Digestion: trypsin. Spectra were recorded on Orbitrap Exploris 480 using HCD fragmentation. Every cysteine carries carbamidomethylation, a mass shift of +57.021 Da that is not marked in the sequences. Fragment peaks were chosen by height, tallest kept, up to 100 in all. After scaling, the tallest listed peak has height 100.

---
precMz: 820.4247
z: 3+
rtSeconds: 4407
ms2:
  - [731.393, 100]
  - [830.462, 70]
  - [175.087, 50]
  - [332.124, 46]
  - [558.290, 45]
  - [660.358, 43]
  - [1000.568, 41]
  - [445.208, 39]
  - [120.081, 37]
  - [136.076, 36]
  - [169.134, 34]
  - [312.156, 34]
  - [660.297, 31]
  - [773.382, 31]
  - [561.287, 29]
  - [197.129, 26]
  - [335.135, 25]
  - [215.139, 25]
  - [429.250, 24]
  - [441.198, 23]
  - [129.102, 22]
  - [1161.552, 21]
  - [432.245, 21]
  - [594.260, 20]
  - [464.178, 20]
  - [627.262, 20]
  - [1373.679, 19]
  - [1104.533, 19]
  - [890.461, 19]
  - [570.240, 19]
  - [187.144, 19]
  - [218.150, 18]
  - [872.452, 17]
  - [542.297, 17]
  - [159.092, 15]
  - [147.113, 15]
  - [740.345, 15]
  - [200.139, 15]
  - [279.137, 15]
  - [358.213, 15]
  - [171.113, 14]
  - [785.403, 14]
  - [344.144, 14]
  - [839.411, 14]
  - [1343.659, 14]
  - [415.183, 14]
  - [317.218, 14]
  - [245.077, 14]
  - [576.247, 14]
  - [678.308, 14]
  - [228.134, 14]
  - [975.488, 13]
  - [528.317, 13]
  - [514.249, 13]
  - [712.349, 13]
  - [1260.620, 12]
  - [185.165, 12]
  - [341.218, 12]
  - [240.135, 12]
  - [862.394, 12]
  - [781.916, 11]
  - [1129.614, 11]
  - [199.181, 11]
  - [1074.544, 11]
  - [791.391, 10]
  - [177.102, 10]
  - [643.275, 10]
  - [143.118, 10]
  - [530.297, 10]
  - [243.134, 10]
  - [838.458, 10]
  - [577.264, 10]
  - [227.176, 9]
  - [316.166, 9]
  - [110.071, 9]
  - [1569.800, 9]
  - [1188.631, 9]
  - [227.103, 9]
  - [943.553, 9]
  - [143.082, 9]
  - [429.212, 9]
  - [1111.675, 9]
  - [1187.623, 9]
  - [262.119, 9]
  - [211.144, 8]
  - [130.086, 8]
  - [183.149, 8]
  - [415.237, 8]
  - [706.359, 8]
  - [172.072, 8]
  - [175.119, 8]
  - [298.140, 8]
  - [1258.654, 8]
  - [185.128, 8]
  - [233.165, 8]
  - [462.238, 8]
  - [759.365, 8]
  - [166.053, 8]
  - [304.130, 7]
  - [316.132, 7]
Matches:
1. NGYELTIVPVDEEGLVAVEDVAK (99%)
Mods: none | Chemical formula: C109H175N25O39 | Intensity explained: 46% | Residues whose order the peaks leave open: N1-G2, P9-V10
Assigned peaks:
y1-H2O 129.102
y1-NH3 130.086
immonium Y 136.076
y1 147.113
b2 172.072
y2-H2O 200.139
y2 218.150
internal PVD 312.156
y3 317.218
b3 335.135
internal GLVA 341.218
internal VDE 344.144
internal AVED 415.183
y4 432.245
internal PVDE 441.198
b4 464.178
y5 561.287
internal PVDEE 570.240
b5 577.264
internal PVDEEG 627.262
b6-H2O 660.297
y6 660.358
b6 678.308
y7 731.393
b7-H2O 773.382
y15²⁺ 785.403
b7 791.391
y8 830.462
b8-H2O 872.452
b8 890.461
y9 943.553
y10 1000.568
y11 1129.614
y12 1258.654
y13 1373.679
y15 1569.800